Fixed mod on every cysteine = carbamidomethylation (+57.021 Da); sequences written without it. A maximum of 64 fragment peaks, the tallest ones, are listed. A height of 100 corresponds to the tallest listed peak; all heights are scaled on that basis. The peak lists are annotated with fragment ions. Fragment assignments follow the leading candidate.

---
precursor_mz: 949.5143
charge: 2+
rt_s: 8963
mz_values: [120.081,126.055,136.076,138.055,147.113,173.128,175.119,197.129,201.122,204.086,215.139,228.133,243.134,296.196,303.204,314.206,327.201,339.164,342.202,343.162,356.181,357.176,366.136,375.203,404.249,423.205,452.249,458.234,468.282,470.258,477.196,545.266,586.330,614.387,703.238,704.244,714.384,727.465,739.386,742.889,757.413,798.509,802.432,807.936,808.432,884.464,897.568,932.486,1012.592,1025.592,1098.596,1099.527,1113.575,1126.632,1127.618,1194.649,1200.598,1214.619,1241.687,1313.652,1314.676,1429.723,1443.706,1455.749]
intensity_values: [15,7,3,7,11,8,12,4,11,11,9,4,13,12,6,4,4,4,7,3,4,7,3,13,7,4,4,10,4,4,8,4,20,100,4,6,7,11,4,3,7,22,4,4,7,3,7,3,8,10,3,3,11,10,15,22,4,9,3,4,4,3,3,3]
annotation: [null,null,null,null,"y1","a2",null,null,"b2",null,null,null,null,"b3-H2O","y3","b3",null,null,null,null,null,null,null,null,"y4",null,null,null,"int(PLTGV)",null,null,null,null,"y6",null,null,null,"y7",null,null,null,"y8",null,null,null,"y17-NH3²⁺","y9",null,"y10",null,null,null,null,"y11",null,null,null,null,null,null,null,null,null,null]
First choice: ISLETNNNDVAIPLTGVK, likely; else ISLETNNNN(deam)VAIPLTGVK, long shot
Different peptides fit this precursor.
Measured neutral mass: 1897.014 Da

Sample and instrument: Species of origin: Homo sapiens. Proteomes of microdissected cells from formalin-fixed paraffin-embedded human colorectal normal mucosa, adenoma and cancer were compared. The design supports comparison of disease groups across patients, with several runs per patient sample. Experimental condition: material: colorectal tissue, microdissected cells (FFPE); clinical group: adenoma. Protein digestion was performed with trypsin. MS2 fragmentation method: HCD.